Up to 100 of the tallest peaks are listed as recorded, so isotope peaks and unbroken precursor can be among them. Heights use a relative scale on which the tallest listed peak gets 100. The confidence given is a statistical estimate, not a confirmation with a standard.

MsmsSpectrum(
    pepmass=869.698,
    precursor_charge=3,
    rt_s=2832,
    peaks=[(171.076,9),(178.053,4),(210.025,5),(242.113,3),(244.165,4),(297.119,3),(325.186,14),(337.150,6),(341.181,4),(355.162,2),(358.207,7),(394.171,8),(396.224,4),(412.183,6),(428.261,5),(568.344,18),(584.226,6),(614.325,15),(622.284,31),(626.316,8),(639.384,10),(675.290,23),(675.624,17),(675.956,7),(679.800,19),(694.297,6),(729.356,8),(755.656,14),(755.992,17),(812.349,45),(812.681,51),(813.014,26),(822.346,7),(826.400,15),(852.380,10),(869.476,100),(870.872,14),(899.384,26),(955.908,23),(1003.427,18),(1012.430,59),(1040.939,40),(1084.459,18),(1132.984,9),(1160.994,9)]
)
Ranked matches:
* GDP[+15.9949]GPSGP[+15.9949]P[+15.9949]GPP[+15.9949]GDDGERGDDGEVGPR (prob. 0.35)
* other (prob. 0.65)
Peaks accounted for: 171.076 is internal P[+15.9949]G | 242.113 is internal GPS | 355.162 is internal P[+15.9949]GPS | 412.183 is internal P[+15.9949]GPSG | 428.261 is y4 | 584.226 is b7 | 614.325 is y6 | 622.284 is y12++ | 679.800 is y13++ | 729.356 is y7 | 812.349 is y25+++ | 812.681 is y25+++ iso1 | 813.014 is y25+++ iso2 | 822.346 is y16++ | 899.384 is y18++ | 955.908 is y19++ | 1003.427 is y20-H2O++ | 1012.430 is y20++ | 1040.939 is y21++ | 1084.459 is y22++ | 1132.984 is y23++

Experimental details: Derived from Homo sapiens. The protease used was trypsin. Instrument for these spectra: Q Exactive.